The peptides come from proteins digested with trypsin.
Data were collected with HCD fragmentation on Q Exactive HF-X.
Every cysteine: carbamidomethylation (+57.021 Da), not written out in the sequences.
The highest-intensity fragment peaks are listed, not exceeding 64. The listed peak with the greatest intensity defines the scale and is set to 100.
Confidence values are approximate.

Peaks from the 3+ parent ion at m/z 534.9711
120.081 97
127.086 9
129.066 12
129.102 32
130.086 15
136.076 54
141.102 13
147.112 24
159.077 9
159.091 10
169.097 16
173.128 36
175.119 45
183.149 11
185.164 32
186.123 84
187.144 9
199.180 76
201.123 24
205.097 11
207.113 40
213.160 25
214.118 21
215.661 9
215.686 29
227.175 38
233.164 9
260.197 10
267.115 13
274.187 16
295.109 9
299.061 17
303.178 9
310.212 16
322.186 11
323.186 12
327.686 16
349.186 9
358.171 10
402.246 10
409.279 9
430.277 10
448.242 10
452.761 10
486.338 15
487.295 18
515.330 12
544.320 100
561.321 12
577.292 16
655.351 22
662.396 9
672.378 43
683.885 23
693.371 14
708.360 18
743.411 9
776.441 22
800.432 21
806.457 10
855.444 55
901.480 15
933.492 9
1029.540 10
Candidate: LITVFGATGAQGGGVVR, probability 99%
Molecular formula: C71H119N21O21 | Mass error: +1.6 ppm | Share of listed intensity explained: 40% | Backbone bonds with an ion: 11 of 16 | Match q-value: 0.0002 | Precursor neutral mass: 1601.891 Da
Ions assigned: y1 175.119, y2 274.187, y4 430.277, y5 487.295, y6 544.320, y7 672.378, y8 743.411, y9 800.432, y10 901.480, y12 1029.540, b2 227.175, y7-NH3 655.351, b3-H2O 310.212, b4-H2O 409.279, a2 199.180, internal GGV 214.118, internal TGAQ 358.171, immonium F 120.081